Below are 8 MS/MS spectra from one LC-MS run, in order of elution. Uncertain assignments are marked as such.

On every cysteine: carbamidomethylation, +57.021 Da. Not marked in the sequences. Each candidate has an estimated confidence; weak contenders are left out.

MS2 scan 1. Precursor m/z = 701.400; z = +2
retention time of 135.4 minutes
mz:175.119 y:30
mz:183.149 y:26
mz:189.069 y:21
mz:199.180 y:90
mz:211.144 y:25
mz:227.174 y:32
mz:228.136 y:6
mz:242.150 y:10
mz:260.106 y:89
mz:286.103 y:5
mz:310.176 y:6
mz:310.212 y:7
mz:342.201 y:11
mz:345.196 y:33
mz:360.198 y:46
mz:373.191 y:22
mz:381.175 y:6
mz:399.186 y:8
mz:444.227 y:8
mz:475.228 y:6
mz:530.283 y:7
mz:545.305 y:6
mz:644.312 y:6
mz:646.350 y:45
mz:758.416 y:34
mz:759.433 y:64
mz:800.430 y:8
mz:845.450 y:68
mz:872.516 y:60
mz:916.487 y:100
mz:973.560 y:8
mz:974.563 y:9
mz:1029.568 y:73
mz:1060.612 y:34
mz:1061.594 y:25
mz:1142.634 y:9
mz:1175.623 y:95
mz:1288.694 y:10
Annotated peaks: 175.119: y1 +R, 545.305: y4 +QIE, 646.350: y5 +T, 759.433: y6 +L, 872.516: y7 +L, 973.560: y8 +T, 1060.612: y9 +S, 1175.623: y10 +D, 1288.694: y11 +I, 227.174: b2 +II, 342.201: b3 +D, 530.283: b5 +ST, 199.180: a2, 242.150: internal QI, 974.563: y8 13C
Potential peptides: {"IIDSTLLTQIER": "very strong, 99%"}
Monoisotopic mass: 1400.7875 Da
Measured neutral mass: 1400.785 Da
Residues whose order the peaks leave open: Q9-E11

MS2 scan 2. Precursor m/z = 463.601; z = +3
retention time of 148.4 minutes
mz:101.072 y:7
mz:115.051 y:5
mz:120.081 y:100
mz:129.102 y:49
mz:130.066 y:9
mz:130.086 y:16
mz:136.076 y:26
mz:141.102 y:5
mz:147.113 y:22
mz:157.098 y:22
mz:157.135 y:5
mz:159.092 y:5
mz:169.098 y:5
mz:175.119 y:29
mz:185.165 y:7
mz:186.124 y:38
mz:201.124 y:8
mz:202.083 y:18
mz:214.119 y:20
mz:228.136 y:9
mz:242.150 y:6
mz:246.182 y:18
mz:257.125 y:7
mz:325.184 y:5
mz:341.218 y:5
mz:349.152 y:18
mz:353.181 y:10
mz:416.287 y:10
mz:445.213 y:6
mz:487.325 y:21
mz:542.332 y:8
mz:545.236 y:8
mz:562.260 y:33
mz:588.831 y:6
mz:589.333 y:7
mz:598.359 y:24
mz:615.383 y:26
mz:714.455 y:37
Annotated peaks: 147.113: y1 +K, 246.182: y2 +V, 416.287: y4 +GI, 487.325: y5 +A, 615.383: y6 +Q, 714.455: y7 +V, 214.119: b2 +NV, 562.260: b5 +SNF, 129.102: y1-H2O, 130.086: y1-NH3, 598.359: y6-NH3, 545.236: b5-NH3, 186.124: a2, 202.083: internal SN, 228.136: internal VQ, 242.150: internal AGI, 257.125: internal QAG, 341.218: internal LVQ, 349.152: internal SNF, 101.072: Q immonium, 120.081: F immonium
Potential peptides: {"NVSNFLVQAGIVK": "very strong, 99%"}
Monoisotopic mass: 1387.7823 Da
Measured neutral mass: 1387.781 Da
Residues whose order the peaks leave open: N1-V2, S3-F5, G10-I11

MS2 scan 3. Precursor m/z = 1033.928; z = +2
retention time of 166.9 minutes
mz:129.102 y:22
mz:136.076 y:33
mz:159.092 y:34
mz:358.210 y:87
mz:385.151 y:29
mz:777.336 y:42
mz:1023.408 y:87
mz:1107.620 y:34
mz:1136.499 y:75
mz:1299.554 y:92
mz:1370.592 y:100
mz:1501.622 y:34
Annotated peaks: 777.336: y6, 1023.408: y8 +MD, 1136.499: y9 +I, 1299.554: y10 +Y, 1370.592: y11 +A, 1501.622: y12 +M, 385.151: b3-H2O, 136.076: Y immonium, 159.092: W immonium
Potential peptides: {"ESWYMAYIMDTNEEER": "strong, 90%"}
Monoisotopic mass: 2065.8397 Da
Measured neutral mass: 2065.841 Da
Residues whose order the peaks leave open: E1-Y4, M9-D10, T11-R16

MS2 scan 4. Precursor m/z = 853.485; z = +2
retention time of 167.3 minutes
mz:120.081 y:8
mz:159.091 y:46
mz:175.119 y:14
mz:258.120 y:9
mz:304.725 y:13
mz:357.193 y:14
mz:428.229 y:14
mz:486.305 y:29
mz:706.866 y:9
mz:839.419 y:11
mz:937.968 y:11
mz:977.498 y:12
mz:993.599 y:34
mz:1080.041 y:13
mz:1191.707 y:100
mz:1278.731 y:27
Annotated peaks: 175.119: y1 +R, 486.305: y4 +PTL, 993.599: y9, 1191.707: y11 +PT, 1278.731: y12 +S, 357.193: b3 +GLW, 428.229: b4 +A, 159.091: W immonium
Potential peptides: {"GLWASPTPSPLLPTLR": "strong, 90%"}
Monoisotopic mass: 1704.9563 Da
Measured neutral mass: 1704.955 Da
Residues whose order the peaks leave open: G1-W3, P6-T7, P8-L12, P13-L15

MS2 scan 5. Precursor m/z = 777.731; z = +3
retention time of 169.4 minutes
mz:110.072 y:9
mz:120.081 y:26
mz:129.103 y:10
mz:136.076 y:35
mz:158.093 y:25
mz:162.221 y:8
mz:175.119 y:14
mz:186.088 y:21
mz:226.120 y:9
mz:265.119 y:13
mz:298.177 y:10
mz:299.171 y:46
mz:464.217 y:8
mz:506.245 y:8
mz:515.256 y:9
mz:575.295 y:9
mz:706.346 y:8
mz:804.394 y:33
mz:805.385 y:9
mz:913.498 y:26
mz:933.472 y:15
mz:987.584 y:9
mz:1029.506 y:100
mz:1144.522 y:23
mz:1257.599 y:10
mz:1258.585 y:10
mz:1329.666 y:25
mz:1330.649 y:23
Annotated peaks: 175.119: y1 +R, 575.295: y5, 804.394: y7 +TQ, 1029.506: y9 +PQ, 515.256: y9²⁺, 1144.522: y10 +D, 186.088: b2 +NA, 299.171: b3 +I, 158.093: a2, 226.120: internal PQ, 298.177: internal PLS, 136.076: Y immonium
Potential peptides: {"NAIAPLSMYLLDPQTQSQQGR": "strong, 90%"}
Monoisotopic mass: 2330.1689 Da
Measured neutral mass: 2330.171 Da
Residues whose order the peaks leave open: N1-A2, A4-L11, P13-Q14, T15-Q16, S17-G20

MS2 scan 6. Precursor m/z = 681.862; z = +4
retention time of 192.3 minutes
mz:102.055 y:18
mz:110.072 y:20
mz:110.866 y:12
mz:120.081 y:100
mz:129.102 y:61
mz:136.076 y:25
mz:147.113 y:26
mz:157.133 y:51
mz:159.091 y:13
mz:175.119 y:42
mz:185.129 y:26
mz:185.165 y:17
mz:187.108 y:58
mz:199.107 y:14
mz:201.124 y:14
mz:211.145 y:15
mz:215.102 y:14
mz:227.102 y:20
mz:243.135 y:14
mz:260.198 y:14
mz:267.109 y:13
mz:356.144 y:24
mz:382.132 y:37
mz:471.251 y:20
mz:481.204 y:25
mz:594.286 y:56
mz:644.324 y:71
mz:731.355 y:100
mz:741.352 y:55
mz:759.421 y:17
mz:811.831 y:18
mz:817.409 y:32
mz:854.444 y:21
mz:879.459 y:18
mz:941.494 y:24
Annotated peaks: 147.113: y1 +K, 644.324: y6, 731.355: y7 +S, 941.494: y9 +PL, 471.251: y9²⁺, 879.459: y16²⁺, 267.109: b2 +EH, 382.132: b3 +D, 481.204: b4 +V, 594.286: b5 +L, 741.352: b6 +F, 854.444: b7 +L, 129.102: y1-H2O, 201.124: y2-NH3, 102.055: a1, 187.108: internal DV-CO, 199.107: internal EP-CO, 211.145: internal PL, 215.102: internal DV, 227.102: internal EP, 356.144: internal PEE, 110.072: H immonium, 120.081: F immonium
Potential peptides: {"EHDVLFLLSIRPSFEPLSPEEAAK": "strong, 90%"}
Monoisotopic mass: 2723.4170 Da
Measured neutral mass: 2723.419 Da
Residues whose order the peaks leave open: E1-H2, S9-E15, P16-L17, P19-A23

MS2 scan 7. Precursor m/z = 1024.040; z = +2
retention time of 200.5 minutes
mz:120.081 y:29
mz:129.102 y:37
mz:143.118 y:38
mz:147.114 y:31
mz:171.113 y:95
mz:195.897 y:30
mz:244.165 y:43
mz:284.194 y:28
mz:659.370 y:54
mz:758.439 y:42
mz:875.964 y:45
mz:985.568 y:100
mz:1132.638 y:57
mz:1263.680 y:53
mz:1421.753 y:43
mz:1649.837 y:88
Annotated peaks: 147.114: y1 +K, 659.370: y6, 758.439: y7 +V, 985.568: y10 +GGI, 1132.638: y11 +F, 1263.680: y12 +M, 1649.837: y16, 171.113: b2 +AV, 284.194: b3 +L, 129.102: y1-H2O, 143.118: a2, 120.081: F immonium
Potential peptides: {"AVLNPM[Oxidation]AAMFGGIVGQEVVK": "weak, 50%", "AVLNPMAAM[Oxidation]FGGIVGQEVVK": "very weak, 35%"}
Measured neutral mass: 2046.065 Da

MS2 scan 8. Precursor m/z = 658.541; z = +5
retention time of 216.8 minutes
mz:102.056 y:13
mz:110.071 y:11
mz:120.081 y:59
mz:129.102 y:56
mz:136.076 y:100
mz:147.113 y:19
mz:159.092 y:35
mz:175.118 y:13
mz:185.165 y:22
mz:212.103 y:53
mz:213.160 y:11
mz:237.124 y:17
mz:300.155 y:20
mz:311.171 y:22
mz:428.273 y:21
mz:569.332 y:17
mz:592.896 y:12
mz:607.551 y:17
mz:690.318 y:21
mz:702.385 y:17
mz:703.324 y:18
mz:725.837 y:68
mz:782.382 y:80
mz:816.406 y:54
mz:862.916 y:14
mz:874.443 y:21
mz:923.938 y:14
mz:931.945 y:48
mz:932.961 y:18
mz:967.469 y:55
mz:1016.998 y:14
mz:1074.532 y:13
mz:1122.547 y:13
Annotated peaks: 175.118: y1 +R, 428.273: y3 +RP, 690.318: y11²⁺, 725.837: y12²⁺ +A, 782.382: y13²⁺ +L, 874.443: y15²⁺ +AI, 931.945: y16²⁺ +D, 967.469: y17²⁺ +A, 1016.998: y18²⁺ +V, 1122.547: y20²⁺ +PN, 213.160: b2 +VL, 569.332: b5 +EIN, 185.165: a2, 212.103: internal PN, 300.155: internal DAI, 311.171: internal PNV, 102.056: E immonium, 110.071: H immonium, 120.081: F immonium, 136.076: Y immonium
Potential peptides: {"VLEINLVTYPNVADAILANGMFSHYDRPR": "strong, 90%"}
Monoisotopic mass: 3287.6761 Da
Measured neutral mass: 3287.669 Da
Residues whose order the peaks leave open: V1-L2, E3-N5, L6-Y9, P10-N11, A15-I16, N19-D26, R27-P28

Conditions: The proteins were cleaved with trypsin. The instrument in this experiment was Q Exactive.